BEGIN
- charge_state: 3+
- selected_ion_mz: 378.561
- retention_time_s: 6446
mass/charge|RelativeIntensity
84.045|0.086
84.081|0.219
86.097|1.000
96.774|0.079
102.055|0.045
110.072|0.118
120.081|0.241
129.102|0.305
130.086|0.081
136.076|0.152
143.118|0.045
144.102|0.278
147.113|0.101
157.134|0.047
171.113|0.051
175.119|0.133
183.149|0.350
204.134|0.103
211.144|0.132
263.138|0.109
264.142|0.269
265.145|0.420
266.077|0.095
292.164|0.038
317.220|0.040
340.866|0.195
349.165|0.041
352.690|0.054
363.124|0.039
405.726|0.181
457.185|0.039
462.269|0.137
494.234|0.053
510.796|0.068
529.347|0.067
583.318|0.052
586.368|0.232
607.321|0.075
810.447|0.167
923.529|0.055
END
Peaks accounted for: {"147.113": "y1 +K", "204.134": "y2 +G", "317.220": "y3 +I", "583.318": "y5 +HE", "292.164": "y5(2+)", "810.447": "y8 +GGL", "405.726": "y8(2+)", "923.529": "y9 +L", "462.269": "y9(2+)", "510.796": "y10(2+) +P", "340.866": "y10(3+)", "211.144": "b2 +IP", "129.102": "y1-18", "130.086": "y1-17", "183.149": "a2", "143.118": "internal LG-28", "171.113": "internal LG", "84.045": "imm(E-18)", "84.081": "imm(K-17)", "86.097": "imm(L/I)", "102.055": "imm(E)", "110.072": "imm(H)"}
Match: IPLGGLHEIGK (0.60); else LPLGGLHEIGK (0.35)
Measured neutral mass: 1132.661 Da

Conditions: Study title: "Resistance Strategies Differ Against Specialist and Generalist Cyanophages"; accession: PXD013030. Protease for the digest: trypsin. The fragmentation method was HCD, and the measurements were made on Q Exactive.